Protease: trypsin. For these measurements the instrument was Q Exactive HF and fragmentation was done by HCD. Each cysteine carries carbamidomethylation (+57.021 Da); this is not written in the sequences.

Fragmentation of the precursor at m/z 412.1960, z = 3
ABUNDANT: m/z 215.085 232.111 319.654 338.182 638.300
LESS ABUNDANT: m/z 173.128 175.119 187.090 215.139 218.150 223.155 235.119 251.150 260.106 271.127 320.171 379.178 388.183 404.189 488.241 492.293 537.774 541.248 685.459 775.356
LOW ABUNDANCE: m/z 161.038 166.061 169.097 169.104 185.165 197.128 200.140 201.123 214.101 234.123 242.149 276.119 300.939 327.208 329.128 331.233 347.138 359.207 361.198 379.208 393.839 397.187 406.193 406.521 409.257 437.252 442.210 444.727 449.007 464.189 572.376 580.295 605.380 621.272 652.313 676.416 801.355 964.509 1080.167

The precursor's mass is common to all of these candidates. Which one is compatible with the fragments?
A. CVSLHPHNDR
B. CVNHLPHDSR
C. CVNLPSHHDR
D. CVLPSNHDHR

Pick A, CVSLHPHNDR.

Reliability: confident
Identified fragments: 638.300 y5, 232.111 a2, 338.182 int. SLH, 319.654 y5 2+, 175.119 y1, 488.241 y8 2+, 388.183 y6 2+, 541.248 y4, 320.171 int. SLH-H2O, 404.189 y3, 251.150 int. LH, 223.155 int. LH-CO, 235.119 int. HP, 271.127 y4 2+, 379.178 y6-H2O 2+, 775.356 y6, 537.774 y9 2+, 173.128 int. SL-CO, 260.106 b2, 464.189 int. PHND, 406.193 prec-H2O 3+, 437.252 int. VSLH, 329.128 b3-H2O, 347.138 b3, 406.521 prec-NH3 3+, 621.272 y5-NH3, 442.210 b4-H2O, 444.727 y7 2+, 201.123 int. SL